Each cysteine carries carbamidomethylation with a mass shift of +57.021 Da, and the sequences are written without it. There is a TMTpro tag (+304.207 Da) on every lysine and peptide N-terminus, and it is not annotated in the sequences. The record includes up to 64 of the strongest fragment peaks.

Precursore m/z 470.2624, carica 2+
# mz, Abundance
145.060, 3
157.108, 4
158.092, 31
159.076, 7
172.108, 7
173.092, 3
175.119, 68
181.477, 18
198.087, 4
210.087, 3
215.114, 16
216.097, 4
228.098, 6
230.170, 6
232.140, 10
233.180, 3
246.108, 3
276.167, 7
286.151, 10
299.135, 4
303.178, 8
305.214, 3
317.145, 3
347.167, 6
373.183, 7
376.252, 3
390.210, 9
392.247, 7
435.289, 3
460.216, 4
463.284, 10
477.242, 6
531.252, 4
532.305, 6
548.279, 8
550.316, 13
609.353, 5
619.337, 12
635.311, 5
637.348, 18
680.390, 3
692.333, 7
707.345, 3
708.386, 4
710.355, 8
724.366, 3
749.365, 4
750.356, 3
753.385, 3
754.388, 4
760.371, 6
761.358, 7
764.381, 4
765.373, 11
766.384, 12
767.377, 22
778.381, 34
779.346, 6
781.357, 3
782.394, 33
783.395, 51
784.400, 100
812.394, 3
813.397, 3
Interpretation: SASSAGR
Match probability: 0.99
Molecular formula: C31[13C]7H67N11[15N]2O14
Monoisotopic mass: 938.5106 Da
Intensity explained: 42%
Bond coverage: 6 of 6
Order not fixed by the main ion series: none
Peak identities:
157.108	y1-H2O
158.092	y1-NH3
175.119	y1
198.087	internal SAG-H2O
215.114	y2-NH3
216.097	internal SAG
228.098	internal ASS-H2O
232.140	y2
246.108	internal ASS
286.151	y3-NH3
303.178	y3
305.214	whole tag
317.145	internal ASSA
373.183	y4-NH3
390.210	y4
392.247	b1
435.289	a2
460.216	y5-NH3
463.284	b2
477.242	y5
531.252	y6-NH3
532.305	b3-H2O
548.279	y6
550.316	b3
609.353	a4
619.337	b4-H2O
637.348	b4
680.390	a5
708.386	b5

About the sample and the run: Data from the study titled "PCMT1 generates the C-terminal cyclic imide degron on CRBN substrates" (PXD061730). The study's record names Homo sapiens and Mus musculus. Conditions of this sample: run type: fraction series; material: hippocampus; tmt channels: wild type and Crbn knockout mice (4 each); fraction: 14. The digest was prepared with trypsin. Data were collected with HCD fragmentation on Orbitrap Eclipse.